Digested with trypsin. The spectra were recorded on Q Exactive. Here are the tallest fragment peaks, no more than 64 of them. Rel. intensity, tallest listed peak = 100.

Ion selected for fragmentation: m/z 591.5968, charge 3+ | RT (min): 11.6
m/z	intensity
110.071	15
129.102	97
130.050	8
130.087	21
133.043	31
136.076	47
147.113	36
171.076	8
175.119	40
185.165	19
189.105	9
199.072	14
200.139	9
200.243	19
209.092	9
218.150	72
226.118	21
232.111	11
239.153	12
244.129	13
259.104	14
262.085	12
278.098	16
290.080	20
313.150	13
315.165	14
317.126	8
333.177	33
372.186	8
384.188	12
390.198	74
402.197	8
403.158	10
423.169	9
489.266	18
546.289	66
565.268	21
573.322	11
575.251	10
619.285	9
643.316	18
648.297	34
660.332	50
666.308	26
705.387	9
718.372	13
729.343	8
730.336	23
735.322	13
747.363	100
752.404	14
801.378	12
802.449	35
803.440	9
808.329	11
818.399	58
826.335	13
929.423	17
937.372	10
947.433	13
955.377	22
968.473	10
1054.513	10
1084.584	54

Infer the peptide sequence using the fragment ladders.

Precursor m/z 591.5968 at 3+ works out to 1771.769 Da neutral mass.

y ladder, read from the C-terminal end, beginning with water plus a proton (19.018):
y1 147.113: +128.095 = K
y2 218.150: +71.037 = A
y3 333.177: +115.027 = D
y4 390.198: +57.021 = G
y5 489.266: +99.068 = V
y6 546.289: +57.023 = G
y7 660.332: +114.043 = N
y8 747.363: +87.031 = S
y9 818.399: +71.036 = A
y10 947.433: +129.034 = E
The gap from the last y ion to the whole peptide (MH+) is 825.34, which corresponds to a gap of unknown composition

With a proton (1.007) as the starting point, the b ladder from the N-terminus reads:
b2 244.129: +243.122 = possibly D + K, or R + S
b4 402.197: +158.068 = possibly A + S, or G + T
b5 565.268: +163.071 = Y
b6 666.308: +101.040 = T
b7 826.335: +160.027 = C(+57.02)
b8 955.377: +129.042 = E

Putting the steps together: (243.122 Da)(158.068 Da)YTC[Carbamidomethyl]EASNGVGDAK. This is not a full sequence.

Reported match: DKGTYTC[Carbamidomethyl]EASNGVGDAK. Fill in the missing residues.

- DK: calculated 243.122, observed 243.122
- GT: calculated 158.069, observed 158.068
The whole peptide comes to 1771.768 Da, against 1771.769 measured.

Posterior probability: 0.99
Interpreted peaks: y(1)-H2O 129.102; y(1)-NH3 130.087; Imm-C(cam) 133.043; Imm-Y 136.076; y(1) 147.113; y(2)-H2O 200.139; y(2) 218.150; b(2)-H2O 226.118; b(2) 244.129; int SNG 259.104; int TC[Carbamidomethyl] 262.085; int C[Carbamidomethyl]E 290.080; y(3)-H2O 315.165; y(3) 333.177; y(4)-H2O 372.186; b(4)-H2O 384.188; y(4) 390.198; b(4) 402.197; y(5) 489.266; y(6) 546.289; b(5) 565.268; b(6)-H2O 648.297; y(7) 660.332; b(6) 666.308; y(8)-H2O 729.343; y(8)-NH3 730.336; y(8) 747.363; y(9)-NH3 801.378; b(7)-H2O 808.329; y(9) 818.399; b(7) 826.335; y(10)-H2O 929.423; b(8)-H2O 937.372; y(10) 947.433; b(8) 955.377